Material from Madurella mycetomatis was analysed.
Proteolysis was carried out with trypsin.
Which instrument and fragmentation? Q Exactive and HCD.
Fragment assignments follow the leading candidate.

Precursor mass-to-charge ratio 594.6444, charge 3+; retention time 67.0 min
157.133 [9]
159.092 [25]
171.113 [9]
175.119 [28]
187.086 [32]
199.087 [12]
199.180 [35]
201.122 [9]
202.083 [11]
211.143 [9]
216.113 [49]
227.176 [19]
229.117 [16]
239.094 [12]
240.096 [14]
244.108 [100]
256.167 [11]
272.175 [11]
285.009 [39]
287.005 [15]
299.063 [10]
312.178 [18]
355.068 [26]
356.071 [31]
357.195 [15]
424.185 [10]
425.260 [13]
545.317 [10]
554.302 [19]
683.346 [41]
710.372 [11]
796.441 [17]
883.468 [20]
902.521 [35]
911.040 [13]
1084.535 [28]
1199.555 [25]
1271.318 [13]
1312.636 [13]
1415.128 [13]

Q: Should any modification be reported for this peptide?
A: No, there is none to report.

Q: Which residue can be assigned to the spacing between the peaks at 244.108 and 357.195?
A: The residue mass of leucine or isoleucine (L/I) is 113.084, which matches the gap of 113.087.

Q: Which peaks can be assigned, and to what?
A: 175.119 -> y1+ +R; 312.178 -> y2+ +H; 425.260 -> y3+ +L; 554.302 -> y4+ +E; 683.346 -> y5+ +E; 796.441 -> y6+ +L; 883.468 -> y7+ +S; 1084.535 -> y9+ +SN; 1199.555 -> y10+ +D; 1312.636 -> y11+ +L; 244.108 -> b2+ +GW; 357.195 -> b3+ +I; 216.113 -> a2+; 199.180 -> internal-IL-CO; 201.122 -> internal-SL; 202.083 -> internal-SN; 227.176 -> internal-IL; 229.117 -> internal-LD; 159.092 -> W immonium

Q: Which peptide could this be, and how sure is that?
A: GWILLDSNSLEELHR
Estimated confidence: secure

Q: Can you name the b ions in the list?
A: b2 and b3.